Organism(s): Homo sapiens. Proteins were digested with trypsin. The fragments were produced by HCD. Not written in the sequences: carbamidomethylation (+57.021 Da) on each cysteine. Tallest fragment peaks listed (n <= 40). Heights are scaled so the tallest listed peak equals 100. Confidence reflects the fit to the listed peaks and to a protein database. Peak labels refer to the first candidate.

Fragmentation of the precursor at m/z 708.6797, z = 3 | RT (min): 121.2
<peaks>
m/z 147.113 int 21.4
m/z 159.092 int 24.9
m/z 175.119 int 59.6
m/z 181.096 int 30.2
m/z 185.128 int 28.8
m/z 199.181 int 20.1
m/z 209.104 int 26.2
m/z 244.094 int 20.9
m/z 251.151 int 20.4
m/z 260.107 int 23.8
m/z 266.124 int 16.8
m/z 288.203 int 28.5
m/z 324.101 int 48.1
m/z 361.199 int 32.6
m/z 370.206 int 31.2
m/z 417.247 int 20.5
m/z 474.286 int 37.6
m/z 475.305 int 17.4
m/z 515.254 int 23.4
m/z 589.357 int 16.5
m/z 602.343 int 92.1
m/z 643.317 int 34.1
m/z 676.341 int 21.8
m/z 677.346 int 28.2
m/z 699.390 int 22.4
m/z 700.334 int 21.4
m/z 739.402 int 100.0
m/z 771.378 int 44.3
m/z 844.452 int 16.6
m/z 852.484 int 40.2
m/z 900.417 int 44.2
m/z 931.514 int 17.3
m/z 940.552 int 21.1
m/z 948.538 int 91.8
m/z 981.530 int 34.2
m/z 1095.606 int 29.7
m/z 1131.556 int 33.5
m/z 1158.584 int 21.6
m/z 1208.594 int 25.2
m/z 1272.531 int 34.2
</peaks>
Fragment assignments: {"y1+": 175.119, "y2+": 361.199, "y3+": 474.286, "y4+": 602.343, "y5+": 739.402, "y5++": 370.206, "y6+": 852.484, "y7+": 981.530, "b4+": 515.254, "b5+": 643.317, "b6+": 700.334, "b7+": 771.378, "b8+": 900.417, "int EN": 244.094, "int LH": 251.151, "int HQ": 266.124, "imm(W)": 159.092}
Interpretation: TRQEQGAENEELHQLWR - almost certain
Modified residues: none
Elemental formula: C89H138N30O31
Error: +1.3 ppm
Backbone bonds with an ion: 12 of 16
Protein's organism: Homo sapiens
Neutral mass: 2123.017 Da